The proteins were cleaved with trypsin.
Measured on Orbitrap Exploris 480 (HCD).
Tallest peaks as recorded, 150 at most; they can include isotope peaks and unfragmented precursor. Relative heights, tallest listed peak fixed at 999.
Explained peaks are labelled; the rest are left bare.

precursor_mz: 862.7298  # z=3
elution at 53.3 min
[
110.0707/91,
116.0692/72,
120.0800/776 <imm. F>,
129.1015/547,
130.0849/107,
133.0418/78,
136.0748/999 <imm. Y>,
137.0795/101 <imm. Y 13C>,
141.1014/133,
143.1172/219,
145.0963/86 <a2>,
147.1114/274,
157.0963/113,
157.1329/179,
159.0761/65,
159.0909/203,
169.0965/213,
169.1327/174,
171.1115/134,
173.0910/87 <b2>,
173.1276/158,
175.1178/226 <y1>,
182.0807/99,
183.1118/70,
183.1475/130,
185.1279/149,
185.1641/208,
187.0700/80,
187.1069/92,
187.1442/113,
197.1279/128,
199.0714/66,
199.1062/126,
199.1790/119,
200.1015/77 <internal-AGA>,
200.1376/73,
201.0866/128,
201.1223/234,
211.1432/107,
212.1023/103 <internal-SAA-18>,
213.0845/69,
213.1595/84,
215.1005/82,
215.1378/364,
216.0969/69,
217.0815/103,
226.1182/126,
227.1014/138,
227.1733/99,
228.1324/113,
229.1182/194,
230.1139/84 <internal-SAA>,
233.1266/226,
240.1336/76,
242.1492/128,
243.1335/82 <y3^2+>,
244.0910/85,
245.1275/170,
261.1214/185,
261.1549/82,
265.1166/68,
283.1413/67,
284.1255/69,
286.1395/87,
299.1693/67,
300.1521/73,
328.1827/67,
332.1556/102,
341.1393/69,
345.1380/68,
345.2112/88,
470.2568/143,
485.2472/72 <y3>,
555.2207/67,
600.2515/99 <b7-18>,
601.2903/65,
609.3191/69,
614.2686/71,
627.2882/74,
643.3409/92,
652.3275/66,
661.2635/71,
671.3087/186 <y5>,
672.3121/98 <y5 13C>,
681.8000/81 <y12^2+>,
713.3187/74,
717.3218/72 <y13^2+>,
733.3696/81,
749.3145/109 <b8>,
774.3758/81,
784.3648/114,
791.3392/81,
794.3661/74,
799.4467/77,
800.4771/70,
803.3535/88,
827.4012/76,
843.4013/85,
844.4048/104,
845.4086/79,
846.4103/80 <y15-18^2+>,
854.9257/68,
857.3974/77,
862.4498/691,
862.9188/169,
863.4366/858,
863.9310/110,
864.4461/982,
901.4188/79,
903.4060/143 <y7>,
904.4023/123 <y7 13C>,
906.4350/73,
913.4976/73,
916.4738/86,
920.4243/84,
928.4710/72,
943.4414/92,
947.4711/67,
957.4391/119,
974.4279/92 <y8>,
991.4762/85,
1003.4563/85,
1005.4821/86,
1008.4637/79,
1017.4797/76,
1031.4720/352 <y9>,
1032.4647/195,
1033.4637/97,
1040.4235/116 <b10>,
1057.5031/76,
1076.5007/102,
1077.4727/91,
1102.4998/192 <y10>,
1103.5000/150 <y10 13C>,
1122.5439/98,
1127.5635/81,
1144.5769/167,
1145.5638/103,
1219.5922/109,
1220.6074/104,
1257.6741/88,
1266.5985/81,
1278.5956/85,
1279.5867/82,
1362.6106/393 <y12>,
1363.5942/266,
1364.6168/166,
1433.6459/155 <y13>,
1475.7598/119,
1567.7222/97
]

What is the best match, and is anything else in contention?
  TASESAAMQYIAPYAGATMGEYFR (confidence 99%)